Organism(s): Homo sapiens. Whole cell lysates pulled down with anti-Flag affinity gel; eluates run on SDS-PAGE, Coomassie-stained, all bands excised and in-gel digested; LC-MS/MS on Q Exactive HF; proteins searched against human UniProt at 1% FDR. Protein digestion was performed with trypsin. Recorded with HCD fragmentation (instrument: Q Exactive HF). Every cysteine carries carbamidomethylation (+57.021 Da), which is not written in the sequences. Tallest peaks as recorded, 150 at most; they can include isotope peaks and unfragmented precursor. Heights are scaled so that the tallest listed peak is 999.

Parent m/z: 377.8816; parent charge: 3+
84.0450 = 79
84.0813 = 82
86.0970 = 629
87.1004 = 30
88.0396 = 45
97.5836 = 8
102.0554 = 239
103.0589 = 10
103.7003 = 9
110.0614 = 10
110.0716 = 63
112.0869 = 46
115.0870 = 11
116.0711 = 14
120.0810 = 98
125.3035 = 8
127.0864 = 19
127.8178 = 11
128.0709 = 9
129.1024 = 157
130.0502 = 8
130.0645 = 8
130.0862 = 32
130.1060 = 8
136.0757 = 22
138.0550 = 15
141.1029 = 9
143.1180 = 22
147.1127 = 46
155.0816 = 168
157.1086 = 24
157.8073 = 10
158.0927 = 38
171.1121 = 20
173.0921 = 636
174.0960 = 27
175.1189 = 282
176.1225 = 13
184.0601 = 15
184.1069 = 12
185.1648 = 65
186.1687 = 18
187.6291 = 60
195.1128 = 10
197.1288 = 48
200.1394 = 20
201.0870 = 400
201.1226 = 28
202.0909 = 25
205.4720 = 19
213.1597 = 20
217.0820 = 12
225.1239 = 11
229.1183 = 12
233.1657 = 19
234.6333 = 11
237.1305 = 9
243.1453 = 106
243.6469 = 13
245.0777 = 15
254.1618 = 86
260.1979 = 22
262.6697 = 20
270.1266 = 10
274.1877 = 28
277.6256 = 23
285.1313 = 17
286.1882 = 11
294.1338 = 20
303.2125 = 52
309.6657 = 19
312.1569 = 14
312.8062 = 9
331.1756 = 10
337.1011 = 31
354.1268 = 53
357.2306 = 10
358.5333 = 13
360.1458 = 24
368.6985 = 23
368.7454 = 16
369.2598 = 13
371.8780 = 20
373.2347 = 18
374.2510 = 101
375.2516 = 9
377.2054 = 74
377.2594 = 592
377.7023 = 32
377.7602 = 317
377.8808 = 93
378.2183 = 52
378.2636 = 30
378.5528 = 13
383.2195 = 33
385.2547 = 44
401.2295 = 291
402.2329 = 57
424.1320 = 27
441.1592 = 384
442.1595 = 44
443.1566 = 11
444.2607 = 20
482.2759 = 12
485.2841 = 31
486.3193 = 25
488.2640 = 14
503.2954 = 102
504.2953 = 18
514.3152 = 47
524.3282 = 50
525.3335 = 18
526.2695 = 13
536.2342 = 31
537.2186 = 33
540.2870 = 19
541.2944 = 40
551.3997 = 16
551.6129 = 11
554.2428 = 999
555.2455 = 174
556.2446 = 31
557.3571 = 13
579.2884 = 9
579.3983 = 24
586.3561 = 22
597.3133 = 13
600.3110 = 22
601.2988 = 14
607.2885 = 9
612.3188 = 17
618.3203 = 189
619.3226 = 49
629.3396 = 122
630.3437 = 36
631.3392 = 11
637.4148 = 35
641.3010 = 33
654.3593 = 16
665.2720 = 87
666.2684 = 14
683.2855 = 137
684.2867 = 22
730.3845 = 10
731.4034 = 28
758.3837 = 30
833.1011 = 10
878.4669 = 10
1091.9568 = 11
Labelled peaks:
175.1189,y1
303.2125,y2
374.2510,y3
187.6291,y3^2
503.2954,y4
618.3203,y5
309.6657,y5^2
731.4034,y6
878.4669,y7
488.2640,y8^2
254.1618,b2
401.2295,b3
514.3152,b4
629.3396,b5
758.3837,b6
157.1086,y1-H2O
158.0927,y1-NH3
286.1882,y2-NH3
485.2841,y4-H2O
243.1453,y4-H2O^2
600.3110,y5-H2O
601.2988,y5-NH3
383.2195,b3-H2O
612.3188,b5-NH3
373.2347,a3
486.3193,a4
730.3845,a6
371.8780,parent-H2O^3
377.8808,parent^3
84.0450,immonium E-H2O
84.0813,immonium K-NH3
86.0970,immonium L/I
88.0396,immonium D
102.0554,immonium E
112.0869,immonium R-NH3
120.0810,immonium F
87.1004,immonium L/I iso1
103.0589,immonium E iso1
176.1225,y1 iso1
243.6469,y4-H2O^2 iso1
375.2516,y3 iso1
378.2183,parent^3 iso1
378.5528,parent^3 iso2
402.2329,b3 iso1
504.2953,y4 iso1
619.3226,y5 iso1
630.3437,b5 iso1
Best candidate: RPFIDEAKR
Probability correct: 0.99
Mods: none | Formula: C50H82N16O14 | Explained intensity: 36% | Cleavages seen: 8 of 8 | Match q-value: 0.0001 | Residues whose order the peaks leave open: none